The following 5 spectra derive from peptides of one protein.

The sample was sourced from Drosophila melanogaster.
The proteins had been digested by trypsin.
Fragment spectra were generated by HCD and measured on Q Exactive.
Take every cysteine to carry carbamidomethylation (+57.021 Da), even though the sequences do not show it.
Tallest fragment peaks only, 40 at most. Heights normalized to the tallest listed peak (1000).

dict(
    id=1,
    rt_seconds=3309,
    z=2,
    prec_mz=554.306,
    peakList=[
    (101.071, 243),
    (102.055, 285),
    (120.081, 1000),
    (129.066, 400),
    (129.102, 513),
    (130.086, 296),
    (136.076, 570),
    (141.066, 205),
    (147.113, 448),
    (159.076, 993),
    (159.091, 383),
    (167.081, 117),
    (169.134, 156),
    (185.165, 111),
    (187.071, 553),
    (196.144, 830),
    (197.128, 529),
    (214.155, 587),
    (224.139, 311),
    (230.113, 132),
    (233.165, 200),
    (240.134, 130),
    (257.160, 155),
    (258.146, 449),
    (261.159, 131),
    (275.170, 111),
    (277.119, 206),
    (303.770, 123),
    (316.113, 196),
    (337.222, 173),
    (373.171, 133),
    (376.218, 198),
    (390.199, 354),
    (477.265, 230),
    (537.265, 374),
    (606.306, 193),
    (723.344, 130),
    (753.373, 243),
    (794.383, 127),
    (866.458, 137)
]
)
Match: QILFETTQK, 99%
Identified fragments:
120.081,immonium F
214.155,a2
129.102,y1-H2O
258.146,y2-NH3
147.113,y1
390.199,internal LFE
224.139,b2-H2O
130.086,y1-NH3
102.055,immonium E
101.071,a1
753.373,y6
477.265,y4
376.218,y3
606.306,y5
337.222,b3-H2O
257.160,y2-H2O
866.458,y7
275.170,y2

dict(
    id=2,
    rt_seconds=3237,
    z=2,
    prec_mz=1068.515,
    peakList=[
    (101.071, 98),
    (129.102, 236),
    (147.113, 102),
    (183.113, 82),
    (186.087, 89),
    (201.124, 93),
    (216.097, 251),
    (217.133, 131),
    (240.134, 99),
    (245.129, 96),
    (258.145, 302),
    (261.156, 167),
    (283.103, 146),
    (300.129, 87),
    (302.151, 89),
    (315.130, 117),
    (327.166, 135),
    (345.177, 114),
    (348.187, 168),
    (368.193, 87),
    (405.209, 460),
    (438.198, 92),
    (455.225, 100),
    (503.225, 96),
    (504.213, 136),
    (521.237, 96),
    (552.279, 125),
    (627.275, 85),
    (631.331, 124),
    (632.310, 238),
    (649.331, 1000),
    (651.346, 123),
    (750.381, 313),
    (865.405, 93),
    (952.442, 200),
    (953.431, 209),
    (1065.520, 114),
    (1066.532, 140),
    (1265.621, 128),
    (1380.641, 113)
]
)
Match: SGLSQGNIDAQLSDTPFGSNK, 99%
Identified fragments:
649.331,y6
405.209,y4
750.381,y7
258.145,b3
216.097,internal SQ
632.310,y6-NH3
129.102,y1-H2O
952.442,y9
348.187,y3
261.156,y2
1066.532,y10 M+1
327.166,b4-H2O
217.133,internal PF-CO
552.279,y5
315.130,internal DAQ
345.177,b4
1065.520,y10
147.113,y1
455.225,b5-H2O
240.134,b3-H2O
101.071,immonium Q
245.129,internal PF
503.225,internal PFGSN
865.405,y8
201.124,internal LS
302.151,internal PFG
186.087,internal QG
300.129,internal QGN
627.275,b7-NH3
183.113,internal LS-H2O

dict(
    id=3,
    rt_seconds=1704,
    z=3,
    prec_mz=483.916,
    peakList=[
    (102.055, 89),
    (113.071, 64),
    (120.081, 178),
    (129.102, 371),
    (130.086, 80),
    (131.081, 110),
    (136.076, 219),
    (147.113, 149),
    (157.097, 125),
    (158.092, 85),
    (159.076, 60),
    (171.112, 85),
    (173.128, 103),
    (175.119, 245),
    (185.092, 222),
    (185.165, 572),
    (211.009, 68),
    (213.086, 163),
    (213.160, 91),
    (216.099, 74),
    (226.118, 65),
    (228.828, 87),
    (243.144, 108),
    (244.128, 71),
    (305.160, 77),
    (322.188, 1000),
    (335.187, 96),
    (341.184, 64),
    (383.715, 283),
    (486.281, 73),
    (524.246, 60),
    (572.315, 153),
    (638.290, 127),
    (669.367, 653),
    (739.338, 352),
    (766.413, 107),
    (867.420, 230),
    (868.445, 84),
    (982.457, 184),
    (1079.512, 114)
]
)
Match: VIGTPDKTNSDFR, 99%
Identified fragments:
322.188,y2
185.165,a2
739.338,y6
175.119,y1
185.092,internal PD-CO
982.457,y8
120.081,immonium F
213.086,internal PD
638.290,y5
1079.512,y9
131.081,internal GT-CO
213.160,b2
158.092,y1-NH3
171.112,internal IG
305.160,y2-NH3
216.099,internal TN
244.128,internal DK
341.184,internal PDK
159.076,internal GT
524.246,y4

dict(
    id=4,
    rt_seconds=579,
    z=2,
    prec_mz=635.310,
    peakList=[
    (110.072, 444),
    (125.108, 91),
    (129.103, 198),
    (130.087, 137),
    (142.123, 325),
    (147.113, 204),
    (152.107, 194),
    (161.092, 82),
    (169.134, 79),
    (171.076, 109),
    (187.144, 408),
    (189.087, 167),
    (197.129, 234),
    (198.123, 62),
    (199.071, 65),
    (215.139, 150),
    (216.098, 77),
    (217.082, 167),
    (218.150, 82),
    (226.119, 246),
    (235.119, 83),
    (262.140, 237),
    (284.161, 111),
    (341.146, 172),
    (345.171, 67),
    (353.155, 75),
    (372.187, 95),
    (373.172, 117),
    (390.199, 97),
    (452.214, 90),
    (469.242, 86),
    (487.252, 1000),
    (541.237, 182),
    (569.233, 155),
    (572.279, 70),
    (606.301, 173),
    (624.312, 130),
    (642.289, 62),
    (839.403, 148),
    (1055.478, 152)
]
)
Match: LTSESQHPQDK, 99%
Identified fragments:
487.252,y4
110.072,immonium H
187.144,a2
226.119,internal PQ
262.140,y2
197.129,b2-H2O
147.113,y1
129.103,y1-H2O
606.301,y5-H2O
341.146,internal PQD
217.082,internal SE
189.087,internal TS
1055.478,y9
215.139,b2
839.403,y7
130.087,y1-NH3
624.312,y5
373.172,y3-NH3
284.161,b3-H2O
171.076,internal TS-H2O
390.199,y3
372.187,y3-H2O
469.242,y4-H2O
235.119,internal HP
161.092,internal TS-CO
216.098,internal SQ
353.155,internal SQH
199.071,internal SE-H2O
198.123,internal PQ-CO

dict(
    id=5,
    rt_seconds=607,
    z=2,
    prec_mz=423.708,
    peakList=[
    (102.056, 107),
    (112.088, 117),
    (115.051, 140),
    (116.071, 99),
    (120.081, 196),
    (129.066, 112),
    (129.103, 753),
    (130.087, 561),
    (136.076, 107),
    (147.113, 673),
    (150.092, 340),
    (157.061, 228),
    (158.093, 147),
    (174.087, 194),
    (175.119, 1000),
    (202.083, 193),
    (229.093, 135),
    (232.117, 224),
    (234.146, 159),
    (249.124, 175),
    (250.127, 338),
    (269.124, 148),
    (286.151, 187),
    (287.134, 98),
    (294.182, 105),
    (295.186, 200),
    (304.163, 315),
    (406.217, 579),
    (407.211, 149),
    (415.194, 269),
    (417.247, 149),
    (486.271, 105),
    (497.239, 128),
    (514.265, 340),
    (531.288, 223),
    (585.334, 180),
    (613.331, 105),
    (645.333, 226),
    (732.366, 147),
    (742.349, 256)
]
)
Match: NSNNIER, 99%
Identified fragments:
175.119,y1
514.265,y4-NH3
304.163,y2
415.194,prec-NH3++
645.333,y5
531.288,y4
174.087,a2
202.083,b2
286.151,y2-H2O
417.247,y3
158.093,y1-NH3
732.366,y6
112.088,immonium R-NH3
102.056,immonium E
287.134,y2-NH3

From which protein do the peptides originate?
Apolipophorins (apolpp, Q9V496).